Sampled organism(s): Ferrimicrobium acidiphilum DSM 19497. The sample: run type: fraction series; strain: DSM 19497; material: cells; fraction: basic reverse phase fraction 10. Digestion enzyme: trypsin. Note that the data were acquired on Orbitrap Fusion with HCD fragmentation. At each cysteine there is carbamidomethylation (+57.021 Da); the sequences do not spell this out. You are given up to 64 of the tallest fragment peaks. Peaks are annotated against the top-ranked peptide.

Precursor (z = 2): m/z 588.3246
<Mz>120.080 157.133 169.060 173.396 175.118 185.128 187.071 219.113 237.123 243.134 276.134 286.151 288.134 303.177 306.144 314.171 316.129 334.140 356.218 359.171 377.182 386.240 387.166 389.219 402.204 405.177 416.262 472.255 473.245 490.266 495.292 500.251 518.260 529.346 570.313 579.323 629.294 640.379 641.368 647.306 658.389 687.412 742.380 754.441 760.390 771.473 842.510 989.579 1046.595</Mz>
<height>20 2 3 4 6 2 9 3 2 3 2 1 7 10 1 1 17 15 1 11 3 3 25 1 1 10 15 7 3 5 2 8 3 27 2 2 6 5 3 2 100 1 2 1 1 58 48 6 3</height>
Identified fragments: 175.118 y1 | 303.177 y2 | 416.262 y3 | 529.346 y4 | 658.389 y5 | 771.473 y6 | 386.240 y6++ | 842.510 y7 | 989.579 y8 | 495.292 y8++ | 1046.595 y9 | 187.071 b2 | 334.140 b3 | 405.177 b4 | 518.260 b5 | 647.306 b6 | 760.390 b7 | 286.151 y2-NH3 | 640.379 y5-H2O | 641.368 y5-NH3 | 754.441 y6-NH3 | 169.060 b2-H2O | 316.129 b3-H2O | 387.166 b4-H2O | 500.251 b5-H2O | 629.294 b6-H2O | 742.380 b7-H2O | 306.144 a3 | 377.182 a4 | 490.266 a5 | 579.323 parent-H2O++ | 157.133 internal AI-CO | 185.128 internal AI | 219.113 internal FA | 243.134 internal IE | 276.134 internal GFA | 314.171 internal AIE | 356.218 internal IEL | 389.219 internal GFAI | 120.080 imm. F
Candidate peptides:
- EGFAIELLQR | 0.99
Theoretical neutral mass: 1174.6346 Da
Cleavages seen: 9 of 9
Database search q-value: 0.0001
Measured neutral mass: 1174.635 Da